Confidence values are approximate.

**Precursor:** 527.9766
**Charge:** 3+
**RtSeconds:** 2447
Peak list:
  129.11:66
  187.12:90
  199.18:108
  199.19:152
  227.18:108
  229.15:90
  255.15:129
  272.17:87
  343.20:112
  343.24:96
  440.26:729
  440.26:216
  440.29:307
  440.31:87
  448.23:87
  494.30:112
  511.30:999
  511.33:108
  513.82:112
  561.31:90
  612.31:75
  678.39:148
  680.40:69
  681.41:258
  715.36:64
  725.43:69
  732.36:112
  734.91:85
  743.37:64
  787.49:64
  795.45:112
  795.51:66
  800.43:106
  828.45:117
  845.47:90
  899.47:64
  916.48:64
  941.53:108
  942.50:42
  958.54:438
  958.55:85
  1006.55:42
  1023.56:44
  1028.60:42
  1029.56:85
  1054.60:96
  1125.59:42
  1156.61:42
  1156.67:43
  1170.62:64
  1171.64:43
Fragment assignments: y2 +PR (272.17); y3 +A (343.20); y4 +P (440.26); y5 +A (511.30); y7 +GI (681.41); y8 +N (795.45); y10 +DL (1023.56); y11 +F (1170.62); y13++ +GK (678.39); y14++ +L (734.91); b2 +LL (227.18); b9 (958.54); y2-NH3 (255.15); y10-NH3 (1006.55); b10-NH3 (1054.60); a2 (199.18); y11 iso1 (1171.64)
Peptide call: LLGKFDLNGIAPAPR (firm, 99%)
Calculated mass: 1580.9039 Da; Mass error: +2.6 ppm; Explained intensity: 46%; Bonds covered: 11 of 14; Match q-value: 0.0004; Neutral mass: 1580.908 Da; Order not shown by the fragments: G3-K4, D6-L7, P14-R15

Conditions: Species listed for the study: Arabidopsis thaliana and Zea mays. Digestion protease: trypsin. MS used: TripleTOF 5600.